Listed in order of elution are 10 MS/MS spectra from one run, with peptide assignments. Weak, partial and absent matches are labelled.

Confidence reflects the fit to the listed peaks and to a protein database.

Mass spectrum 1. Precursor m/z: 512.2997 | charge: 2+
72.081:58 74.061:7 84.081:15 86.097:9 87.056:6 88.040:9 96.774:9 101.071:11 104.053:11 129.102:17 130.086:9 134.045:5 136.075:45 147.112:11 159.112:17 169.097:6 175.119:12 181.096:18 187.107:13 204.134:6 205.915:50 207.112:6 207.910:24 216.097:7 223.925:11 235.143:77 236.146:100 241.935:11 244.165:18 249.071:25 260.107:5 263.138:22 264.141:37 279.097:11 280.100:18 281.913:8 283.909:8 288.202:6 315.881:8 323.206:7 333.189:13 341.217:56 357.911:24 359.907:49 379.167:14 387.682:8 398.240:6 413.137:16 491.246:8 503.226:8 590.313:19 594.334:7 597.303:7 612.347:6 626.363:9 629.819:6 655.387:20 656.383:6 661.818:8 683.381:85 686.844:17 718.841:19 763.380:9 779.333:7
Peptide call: [Carbamidomethyl]-RPITSAPPK
ID confidence: tentative
Observed mass: 1022.585 Da
Assignments: 147.112 y1 +K, 244.165 y2 +P, 341.217 y3 +P, 612.347 b5, 683.381 b6 +A, 129.102 y1-H2O, 130.086 y1-NH3, 323.206 y3-H2O, 594.334 b5-H2O, 333.189 b6-H2O^2, 655.387 a6, 74.061 immonium T, 84.081 immonium K-NH3, 86.097 immonium L/I

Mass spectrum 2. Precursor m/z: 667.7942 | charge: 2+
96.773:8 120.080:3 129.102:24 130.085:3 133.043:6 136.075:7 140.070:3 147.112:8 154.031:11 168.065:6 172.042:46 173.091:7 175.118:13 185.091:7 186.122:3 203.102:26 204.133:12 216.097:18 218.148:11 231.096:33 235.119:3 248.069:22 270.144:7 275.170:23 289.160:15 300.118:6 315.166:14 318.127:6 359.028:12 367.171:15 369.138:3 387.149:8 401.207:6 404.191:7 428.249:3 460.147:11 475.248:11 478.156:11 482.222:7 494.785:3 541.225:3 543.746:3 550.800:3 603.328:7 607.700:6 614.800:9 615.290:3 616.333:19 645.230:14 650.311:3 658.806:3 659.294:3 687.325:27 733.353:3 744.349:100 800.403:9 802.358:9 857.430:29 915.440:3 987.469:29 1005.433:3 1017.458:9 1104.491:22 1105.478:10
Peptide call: TESC[Carbamidomethyl]IGPDAE[Carbamidomethyl]AK
ID confidence: leaning
Observed mass: 1333.574 Da
Assignments: 147.112 y1 +K, 218.148 y2 +A, 475.248 y4 +AE[Carbamidomethyl], 687.325 y6 +PD, 744.349 y7 +G, 857.430 y8 +I, 1017.458 y9 +C[Carbamidomethyl], 1104.491 y10 +S, 231.096 b2 +TE, 318.127 b3 +S, 478.156 b4 +C[Carbamidomethyl], 129.102 y1-H2O, 130.085 y1-NH3, 543.746 y10-H2O^2, 300.118 b3-H2O, 460.147 b4-H2O, 203.102 a2, 248.069 SC[Carbamidomethyl] internal, 541.225 PDAE[Carbamidomethyl]A internal, 133.043 immonium C(cam)

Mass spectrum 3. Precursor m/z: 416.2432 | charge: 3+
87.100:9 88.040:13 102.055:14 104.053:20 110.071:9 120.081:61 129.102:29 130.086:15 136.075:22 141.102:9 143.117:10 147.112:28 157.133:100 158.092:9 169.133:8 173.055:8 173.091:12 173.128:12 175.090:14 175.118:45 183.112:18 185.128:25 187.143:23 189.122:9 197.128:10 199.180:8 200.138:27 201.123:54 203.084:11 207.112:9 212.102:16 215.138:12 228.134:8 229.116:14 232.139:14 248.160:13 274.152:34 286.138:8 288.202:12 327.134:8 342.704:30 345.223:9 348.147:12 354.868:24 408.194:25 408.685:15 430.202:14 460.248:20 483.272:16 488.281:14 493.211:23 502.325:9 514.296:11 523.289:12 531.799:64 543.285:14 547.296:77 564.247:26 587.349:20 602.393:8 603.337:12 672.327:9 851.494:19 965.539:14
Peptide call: ALPNSFK[Carbamidomethyl]ALTK
ID confidence: leaning
Observed mass: 1245.708 Da
Assignments: 147.112 y1 +K, 248.160 y2 +T, 851.494 y7, 965.539 y8 +N, 483.272 y8^2, 531.799 y9^2 +P, 354.868 y9^3, 185.128 b2 +AL, 129.102 y1-H2O, 130.086 y1-NH3, 523.289 y9-NH3^2, 157.133 a2, 120.081 immonium F

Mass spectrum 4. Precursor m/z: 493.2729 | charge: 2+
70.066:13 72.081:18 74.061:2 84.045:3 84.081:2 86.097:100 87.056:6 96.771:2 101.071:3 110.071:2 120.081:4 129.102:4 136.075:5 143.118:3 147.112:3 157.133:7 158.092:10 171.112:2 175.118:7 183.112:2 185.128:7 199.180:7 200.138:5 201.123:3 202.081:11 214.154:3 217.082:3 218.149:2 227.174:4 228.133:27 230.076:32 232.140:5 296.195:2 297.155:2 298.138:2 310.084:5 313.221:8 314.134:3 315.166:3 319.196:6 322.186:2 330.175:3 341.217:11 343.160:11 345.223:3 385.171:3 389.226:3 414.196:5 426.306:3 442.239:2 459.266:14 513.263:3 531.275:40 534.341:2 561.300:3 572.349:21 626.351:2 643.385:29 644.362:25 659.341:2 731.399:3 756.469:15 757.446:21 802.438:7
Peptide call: [Carbamidomethyl]-GDLAINIGR
ID confidence: leaning
Runners-up: GD[Carbamidomethyl]LAINIGR, doubtful
These differ only in where the modification sits.
Observed mass: 984.531 Da
Assignments, assuming the first: 175.118 y1 +R, 232.140 y2 +G, 345.223 y3 +I, 459.266 y4 +N, 572.349 y5 +I, 643.385 y6 +A, 756.469 y7 +L, 230.076 b2 +[Carbamidomethyl]-GD, 343.160 b3 +L, 414.196 b4 +A, 158.092 y1-NH3, 442.239 y4-NH3, 87.056 a1, 202.081 a2, 315.166 a3, 143.118 IG-CO internal, 157.133 LA-CO internal, 171.112 IG internal, 185.128 LA internal, 200.138 IN-CO internal, 228.133 IN internal, 341.217 INI internal, 86.097 immonium L/I

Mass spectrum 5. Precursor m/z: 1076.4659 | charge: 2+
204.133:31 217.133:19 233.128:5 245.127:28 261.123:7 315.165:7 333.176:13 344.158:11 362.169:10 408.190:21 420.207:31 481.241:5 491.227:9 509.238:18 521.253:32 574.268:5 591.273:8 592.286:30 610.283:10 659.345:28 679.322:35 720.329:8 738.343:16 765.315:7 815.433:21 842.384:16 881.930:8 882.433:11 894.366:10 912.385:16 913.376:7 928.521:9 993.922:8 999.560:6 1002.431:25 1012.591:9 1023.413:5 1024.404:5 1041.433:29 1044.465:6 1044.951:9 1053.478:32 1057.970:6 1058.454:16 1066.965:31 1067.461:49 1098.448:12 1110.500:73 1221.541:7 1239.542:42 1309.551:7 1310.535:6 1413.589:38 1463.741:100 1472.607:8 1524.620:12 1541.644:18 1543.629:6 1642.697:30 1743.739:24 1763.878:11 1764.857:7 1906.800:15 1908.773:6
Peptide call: FPYTT[Formyl]QM[Oxidation]EGPNYSATSEGK
ID confidence: tentative
Observed mass: 2150.917 Da
Assignments: 204.133 y2 +GK, 333.176 y3 +E, 420.207 y4 +S, 521.253 y5 +T, 592.286 y6 +A, 679.322 y7 +S, 842.384 y8 +Y, 1053.478 y10 +PN, 1110.500 y11 +G, 1239.542 y12 +E, 245.127 b2 +FP, 408.190 b3 +Y, 509.238 b4 +T, 913.376 b7 +T[Formyl]QM[Oxidation], 1310.535 b11, 315.165 y3-H2O, 1221.541 y12-H2O, 993.922 y18-H2O^2, 491.227 b4-H2O, 1024.404 b8-H2O, 217.133 a2, 481.241 a4, 1044.465 precursor-CH4SO^2, 1067.461 precursor-H2O^2, 233.128 PY-CO internal, 261.123 PY internal, 344.158 PYT-H2O internal, 362.169 PYT internal

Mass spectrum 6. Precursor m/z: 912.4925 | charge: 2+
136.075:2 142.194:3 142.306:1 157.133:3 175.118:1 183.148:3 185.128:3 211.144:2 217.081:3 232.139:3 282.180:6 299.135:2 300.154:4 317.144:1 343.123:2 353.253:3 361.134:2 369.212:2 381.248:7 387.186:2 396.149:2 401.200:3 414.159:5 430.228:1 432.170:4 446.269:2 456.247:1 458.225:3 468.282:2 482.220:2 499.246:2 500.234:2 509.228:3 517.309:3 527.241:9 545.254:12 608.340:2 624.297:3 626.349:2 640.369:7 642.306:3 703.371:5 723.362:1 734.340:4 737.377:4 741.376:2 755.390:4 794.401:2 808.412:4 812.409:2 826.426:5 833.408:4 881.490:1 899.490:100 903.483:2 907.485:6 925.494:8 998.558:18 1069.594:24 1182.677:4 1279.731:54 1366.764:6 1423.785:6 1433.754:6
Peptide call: ALDTGSPIAVPVGEATLGR
ID confidence: confident
Calculated monoisotopic mass: 1822.9789 Da; Bond coverage: 14 of 18; Observed mass: 1822.970 Da
Assignments: 175.118 y1 +R, 232.139 y2 +G, 446.269 y4 +TL, 517.309 y5 +A, 703.371 y7 +GE, 899.490 y9 +PV, 998.558 y10 +V, 1069.594 y11 +A, 1182.677 y12 +I, 1279.731 y13 +P, 640.369 y13^2, 1366.764 y14 +S, 1423.785 y15 +G, 185.128 b2 +AL, 300.154 b3 +D, 401.200 b4 +T, 458.225 b5 +G, 545.254 b6 +S, 642.306 b7 +P, 755.390 b8 +I, 826.426 b9 +A, 925.494 b10 +V, 527.241 b6-H2O, 624.297 b7-H2O, 737.377 b8-H2O, 808.412 b9-H2O, 907.485 b10-H2O, 157.133 a2, 430.228 a5, 903.483 precursor-H2O^2, 183.148 PI-CO internal, 211.144 PI internal, 217.081 DT internal, 282.180 PIA internal, 361.134 DTGS internal, 369.212 SPIA internal, 381.248 PIAV internal, 387.186 LDTG internal

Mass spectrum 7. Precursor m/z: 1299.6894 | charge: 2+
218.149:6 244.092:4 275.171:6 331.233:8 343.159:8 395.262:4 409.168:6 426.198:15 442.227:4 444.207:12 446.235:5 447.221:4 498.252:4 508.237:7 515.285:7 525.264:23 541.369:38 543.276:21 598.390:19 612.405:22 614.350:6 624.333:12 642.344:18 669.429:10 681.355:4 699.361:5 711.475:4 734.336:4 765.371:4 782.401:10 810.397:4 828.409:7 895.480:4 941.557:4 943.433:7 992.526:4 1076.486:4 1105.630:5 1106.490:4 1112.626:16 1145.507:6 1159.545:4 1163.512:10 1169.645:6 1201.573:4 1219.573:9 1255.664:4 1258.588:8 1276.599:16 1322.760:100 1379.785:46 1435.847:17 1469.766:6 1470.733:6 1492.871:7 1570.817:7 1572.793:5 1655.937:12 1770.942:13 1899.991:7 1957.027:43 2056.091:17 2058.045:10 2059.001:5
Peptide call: no confident match
Observed mass: 2597.364 Da

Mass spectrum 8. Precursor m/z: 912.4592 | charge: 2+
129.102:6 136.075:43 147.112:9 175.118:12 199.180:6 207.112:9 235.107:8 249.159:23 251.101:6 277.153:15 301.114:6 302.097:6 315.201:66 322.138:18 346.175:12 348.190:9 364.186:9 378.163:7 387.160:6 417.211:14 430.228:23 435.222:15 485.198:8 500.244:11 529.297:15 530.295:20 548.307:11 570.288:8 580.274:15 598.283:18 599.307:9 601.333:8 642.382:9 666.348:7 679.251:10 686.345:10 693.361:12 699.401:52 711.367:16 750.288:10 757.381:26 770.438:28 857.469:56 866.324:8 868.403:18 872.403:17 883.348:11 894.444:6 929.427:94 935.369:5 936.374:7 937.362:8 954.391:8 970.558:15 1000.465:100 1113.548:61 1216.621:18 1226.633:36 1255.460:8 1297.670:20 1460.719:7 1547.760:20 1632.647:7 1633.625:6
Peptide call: YISYALLAGDASVLD[Dehydrated]DR
ID confidence: tentative
Runners-up: YISYALLAGDASVLDD[Dehydrated]R, tentative
These differ only in where the modification sits.
Observed mass: 1822.904 Da
Assignments, assuming the first: 175.118 y1 +R, 387.160 y3 +D[Dehydrated]D, 500.244 y4 +L, 599.307 y5 +V, 686.345 y6 +S, 757.381 y7 +A, 872.403 y8 +D, 929.427 y9 +G, 1000.465 y10 +A, 1113.548 y11 +L, 1226.633 y12 +L, 1297.670 y13 +A, 1460.719 y14 +Y, 1547.760 y15 +S, 277.153 b2 +YI, 364.186 b3 +S, 598.283 b5 +YA, 711.367 b6 +L, 346.175 b3-H2O, 580.274 b5-H2O, 693.361 b6-H2O, 249.159 a2, 570.288 a5, 207.112 YA-CO internal, 235.107 YA internal, 251.101 SY internal, 322.138 SYA internal, 348.190 YAL internal, 435.222 ISYA internal, 136.075 immonium Y

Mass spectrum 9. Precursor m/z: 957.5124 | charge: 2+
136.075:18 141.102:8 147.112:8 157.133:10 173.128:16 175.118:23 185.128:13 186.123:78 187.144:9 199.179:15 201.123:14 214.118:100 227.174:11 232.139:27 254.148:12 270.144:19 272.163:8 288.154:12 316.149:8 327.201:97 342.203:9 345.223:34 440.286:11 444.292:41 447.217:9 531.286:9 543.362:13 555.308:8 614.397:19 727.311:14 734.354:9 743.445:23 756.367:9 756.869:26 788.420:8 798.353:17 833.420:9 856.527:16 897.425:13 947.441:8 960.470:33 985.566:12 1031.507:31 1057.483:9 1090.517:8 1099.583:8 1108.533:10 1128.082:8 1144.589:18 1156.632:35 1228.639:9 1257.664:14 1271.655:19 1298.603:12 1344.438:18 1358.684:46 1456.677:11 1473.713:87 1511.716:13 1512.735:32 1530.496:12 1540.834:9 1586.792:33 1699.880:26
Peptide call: GLIVDENGEEIEAVVLGR at M+2
ID confidence: fairly confident
Calculated monoisotopic mass: 1910.9949 Da; Bond coverage: 9 of 17; Observed mass: 1913.010 Da (M+2 peak)
Assignments: 175.118 y1 +R, 232.139 y2 +G, 345.223 y3 +L, 444.292 y4 +V, 543.362 y5 +V, 614.397 y6 +A, 743.445 y7 +E, 856.527 y8 +I, 985.566 y9 +E, 1298.603 b12, 1511.716 y14-H2O, 756.367 y14-H2O^2, 756.869 y14-H2O^2 iso1

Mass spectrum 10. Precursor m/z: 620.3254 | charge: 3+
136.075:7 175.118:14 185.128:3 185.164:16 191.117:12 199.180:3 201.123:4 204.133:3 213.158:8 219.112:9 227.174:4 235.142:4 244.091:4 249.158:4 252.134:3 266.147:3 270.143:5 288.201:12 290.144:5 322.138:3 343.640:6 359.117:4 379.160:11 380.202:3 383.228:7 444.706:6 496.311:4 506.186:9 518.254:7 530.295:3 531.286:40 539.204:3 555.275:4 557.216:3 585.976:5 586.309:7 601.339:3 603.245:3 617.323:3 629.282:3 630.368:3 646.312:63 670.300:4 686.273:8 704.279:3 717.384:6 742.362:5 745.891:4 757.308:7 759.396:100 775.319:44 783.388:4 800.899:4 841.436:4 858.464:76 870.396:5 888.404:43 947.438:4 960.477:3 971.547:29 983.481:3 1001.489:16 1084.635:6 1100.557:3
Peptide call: FAN[Deamidated]GDPTALLVIDNELR
ID confidence: fairly confident
Calculated monoisotopic mass: 1857.9472 Da; Bond coverage: 11 of 16; Observed mass: 1857.954 Da
Assignments: 175.118 y1 +R, 288.201 y2 +L, 531.286 y4 +NE, 266.147 y4^2, 646.312 y5 +D, 759.396 y6 +I, 380.202 y6^2, 858.464 y7 +V, 971.547 y8 +L, 1084.635 y9 +L, 219.112 b2 +FA, 506.186 b5 +N[Deamidated]GD, 704.279 b7 +PT, 775.319 b8 +A, 888.404 b9 +L, 1001.489 b10 +L, 1100.557 b11 +V, 629.282 y5-NH3, 841.436 y7-NH3, 686.273 b7-H2O, 757.308 b8-H2O, 870.396 b9-H2O, 983.481 b10-H2O, 191.117 a2, 185.128 AL internal, 185.164 LV-CO internal, 199.180 LL-CO internal, 213.158 LV internal, 227.174 LL internal, 244.091 NE internal, 252.134 PTA-H2O internal, 270.143 PTA internal, 359.117 DNE internal, 383.228 PTAL internal, 496.311 PTALL internal

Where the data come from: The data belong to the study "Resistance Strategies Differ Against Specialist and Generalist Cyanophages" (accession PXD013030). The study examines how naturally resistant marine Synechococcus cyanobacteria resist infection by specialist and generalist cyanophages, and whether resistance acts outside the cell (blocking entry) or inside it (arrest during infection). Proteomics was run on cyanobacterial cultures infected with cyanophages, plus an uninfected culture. Experimental condition: organism: Synechococcus; treatment: cyanophage infection. Protein digestion was performed with trypsin. Peptides were fragmented with HCD and the spectra were recorded on Q Exactive.